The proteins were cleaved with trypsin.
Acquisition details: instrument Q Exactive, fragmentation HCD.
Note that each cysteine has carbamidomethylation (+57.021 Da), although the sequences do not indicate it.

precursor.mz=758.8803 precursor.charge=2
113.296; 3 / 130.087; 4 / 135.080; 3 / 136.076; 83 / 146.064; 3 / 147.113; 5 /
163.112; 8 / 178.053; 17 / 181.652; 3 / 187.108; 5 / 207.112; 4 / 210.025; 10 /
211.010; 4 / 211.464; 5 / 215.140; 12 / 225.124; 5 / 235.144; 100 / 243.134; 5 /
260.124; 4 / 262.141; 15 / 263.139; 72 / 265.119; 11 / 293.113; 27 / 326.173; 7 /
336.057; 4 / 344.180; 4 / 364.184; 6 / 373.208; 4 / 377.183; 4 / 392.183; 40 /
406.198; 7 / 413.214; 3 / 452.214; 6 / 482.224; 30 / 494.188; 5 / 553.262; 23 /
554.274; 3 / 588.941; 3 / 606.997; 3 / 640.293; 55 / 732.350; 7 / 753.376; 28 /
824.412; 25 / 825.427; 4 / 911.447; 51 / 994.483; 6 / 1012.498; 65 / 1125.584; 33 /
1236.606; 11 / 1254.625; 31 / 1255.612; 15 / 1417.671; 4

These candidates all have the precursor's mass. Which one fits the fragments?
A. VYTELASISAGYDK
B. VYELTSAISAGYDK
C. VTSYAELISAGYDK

It is B, VYELTSAISAGYDK. Matched b and y ions per candidate: 12 for A, 15 for B and 8 for C.

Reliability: almost certain
Fragment ions:
130.087 → y1-NH3
136.076 → Y immonium
147.113 → y1
215.140 → internal LT
225.124 → internal EL-H2O
235.144 → a2
243.134 → internal EL
260.124 → internal TSA
262.141 → y2
263.139 → b2
265.119 → internal YE-CO
293.113 → internal YE
326.173 → internal ELT-H2O
344.180 → internal ELT
364.184 → a3
373.208 → internal LTSA
392.183 → b3
406.198 → internal YEL
482.224 → y4
553.262 → y5
640.293 → y6
753.376 → y7
824.412 → y8
911.447 → y9
994.483 → y10-H2O
1012.498 → y10
1125.584 → y11
1236.606 → y12-H2O
1254.625 → y12
1255.612 → b12
1417.671 → y13